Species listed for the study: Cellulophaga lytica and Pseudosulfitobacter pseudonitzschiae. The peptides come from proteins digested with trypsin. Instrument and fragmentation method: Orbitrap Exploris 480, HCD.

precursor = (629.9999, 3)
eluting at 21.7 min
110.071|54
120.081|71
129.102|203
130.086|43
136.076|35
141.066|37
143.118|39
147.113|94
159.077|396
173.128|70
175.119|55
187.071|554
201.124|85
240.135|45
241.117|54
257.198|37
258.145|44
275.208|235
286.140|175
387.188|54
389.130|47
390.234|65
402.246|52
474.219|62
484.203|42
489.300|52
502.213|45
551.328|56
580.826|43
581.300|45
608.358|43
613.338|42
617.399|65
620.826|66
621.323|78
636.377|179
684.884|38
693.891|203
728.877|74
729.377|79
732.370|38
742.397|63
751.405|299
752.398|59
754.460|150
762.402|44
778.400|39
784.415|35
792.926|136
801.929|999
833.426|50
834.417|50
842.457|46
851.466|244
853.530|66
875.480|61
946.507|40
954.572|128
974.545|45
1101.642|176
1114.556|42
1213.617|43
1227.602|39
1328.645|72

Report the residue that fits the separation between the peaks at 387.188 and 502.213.
The step is 115.025; aspartate (D) has residue mass 115.027 and matches it.

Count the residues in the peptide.
A total of 17 residues.

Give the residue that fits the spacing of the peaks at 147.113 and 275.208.
Taking the difference yields 128.095, in agreement with lysine (K), residue mass 128.095.

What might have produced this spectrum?
* DAVTDN[Deamidated]GLFTVHKVDKK, 98%

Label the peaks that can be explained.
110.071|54 [imm. H]
120.081|71 [imm. F]
129.102|203 [y1-H2O]
130.086|43 [y1-NH3]
136.076|35 [unassigned]
141.066|37 [unassigned]
143.118|39 [unassigned]
147.113|94 [y1]
159.077|396 [a2]
173.128|70 [int. VT-CO]
175.119|55 [unassigned]
187.071|554 [b2]
201.124|85 [int. VT]
240.135|45 [unassigned]
241.117|54 [unassigned]
257.198|37 [y2-H2O]
258.145|44 [a3]
275.208|235 [y2]
286.140|175 [b3]
387.188|54 [b4]
389.130|47 [int. TDN[Deamidated]G]
390.234|65 [y3]
402.246|52 [unassigned]
474.219|62 [a5]
484.203|42 [b5-H2O]
489.300|52 [y4]
502.213|45 [b5]
551.328|56 [y9²⁺]
580.826|43 [unassigned]
581.300|45 [unassigned]
608.358|43 [unassigned]
613.338|42 [unassigned]
617.399|65 [y5]
620.826|66 [unassigned]
621.323|78 [unassigned]
636.377|179 [y11²⁺]
684.884|38 [y12-H2O²⁺]
693.891|203 [y12²⁺]
728.877|74 [unassigned]
729.377|79 [unassigned]
732.370|38 [unassigned]
742.397|63 [y13-H2O²⁺]
751.405|299 [y13²⁺]
752.398|59 [unassigned]
754.460|150 [y6]
762.402|44 [unassigned]
778.400|39 [unassigned]
784.415|35 [unassigned]
792.926|136 [y14-H2O²⁺]
801.929|999 [y14²⁺]
833.426|50 [unassigned]
834.417|50 [unassigned]
842.457|46 [y15-H2O²⁺]
851.466|244 [y15²⁺]
853.530|66 [y7]
875.480|61 [unassigned]
946.507|40 [unassigned]
954.572|128 [y8]
974.545|45 [unassigned]
1101.642|176 [y9]
1114.556|42 [unassigned]
1213.617|43 [unassigned]
1227.602|39 [unassigned]
1328.645|72 [unassigned]

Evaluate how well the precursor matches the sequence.
The m/z calculates to 629.9985, so the error is +2.2 ppm.